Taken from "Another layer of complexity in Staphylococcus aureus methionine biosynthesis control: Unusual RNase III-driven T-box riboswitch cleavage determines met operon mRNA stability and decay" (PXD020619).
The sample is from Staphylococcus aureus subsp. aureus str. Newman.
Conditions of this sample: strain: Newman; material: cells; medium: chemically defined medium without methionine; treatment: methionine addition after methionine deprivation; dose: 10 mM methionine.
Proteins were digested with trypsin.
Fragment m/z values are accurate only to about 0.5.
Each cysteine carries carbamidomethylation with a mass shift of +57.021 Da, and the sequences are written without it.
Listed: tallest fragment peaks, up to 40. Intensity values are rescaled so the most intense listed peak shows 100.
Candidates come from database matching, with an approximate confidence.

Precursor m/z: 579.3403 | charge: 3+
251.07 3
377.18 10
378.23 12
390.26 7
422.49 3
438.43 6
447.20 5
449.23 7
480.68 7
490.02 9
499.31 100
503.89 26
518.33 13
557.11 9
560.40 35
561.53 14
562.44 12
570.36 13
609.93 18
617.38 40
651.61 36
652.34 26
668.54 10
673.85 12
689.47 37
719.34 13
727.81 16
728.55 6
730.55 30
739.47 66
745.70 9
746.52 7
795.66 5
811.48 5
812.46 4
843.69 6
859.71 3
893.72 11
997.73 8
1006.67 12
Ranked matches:
  RLLDLGAPGIIVQNEK [0.99]
Modified residues: none | Chemical formula: C77H134N22O23 | Theoretical neutral mass: 1734.9992 Da | Precursor error: -0.1 ppm | Intensity explained: 62% | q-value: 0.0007
Fragment matches:
251.07 3 unknown
377.18 10 unknown
378.23 12 unknown
390.26 7 y(3)+
422.49 3 y(7)++
438.43 6 b(9)-H2O++
447.20 5 b(9)++
449.23 7 unknown
480.68 7 unknown
490.02 9 unknown
499.31 100 y(9)++
503.89 26 b(10)++
518.33 13 y(4)+
557.11 9 unknown
560.40 35 b(11)++
561.53 14 unknown
562.44 12 unknown
570.36 13 unknown
609.93 18 b(12)++
617.38 40 y(5)+
651.61 36 unknown
652.34 26 unknown
668.54 10 b(6)+ or y(13)-H2O++
673.85 12 b(13)++
689.47 37 unknown
719.34 13 unknown
727.81 16 unknown
728.55 6 unknown
730.55 30 y(6)+
739.47 66 b(7)+
745.70 9 unknown
746.52 7 unknown
795.66 5 b(15)++
811.48 5 unknown
812.46 4 unknown
843.69 6 y(7)+
859.71 3 unknown
893.72 11 b(9)+
997.73 8 y(9)+
1006.67 12 b(10)+